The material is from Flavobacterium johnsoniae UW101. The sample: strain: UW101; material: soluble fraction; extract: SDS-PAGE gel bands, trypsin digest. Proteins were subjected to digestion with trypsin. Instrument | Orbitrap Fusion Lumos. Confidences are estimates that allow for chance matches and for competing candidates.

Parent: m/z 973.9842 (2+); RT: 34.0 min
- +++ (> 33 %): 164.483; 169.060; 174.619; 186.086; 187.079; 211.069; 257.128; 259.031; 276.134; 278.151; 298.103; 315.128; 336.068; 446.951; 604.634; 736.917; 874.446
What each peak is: y2 +MK (278.151); y7 (874.446); b2 +GQ (186.086); b3 +E (315.128); b2-NH3 (169.060); b3-NH3 (298.103)
Peptide: GQELIEQM(ox)KPVWDVMK
Reliability: good
Mods: oxidation on M8 | Formula: C86H139N21O26S2 | Calculated monoisotopic mass: 1945.9642 Da | Backbone bonds with an ion: 4 of 15 | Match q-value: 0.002 | From protein: Transcriptional regulator, MarR family (Fjoh_4032, A5FCN1) | Protein's organism: Flavobacterium johnsoniae | Neutral mass: 1945.954 Da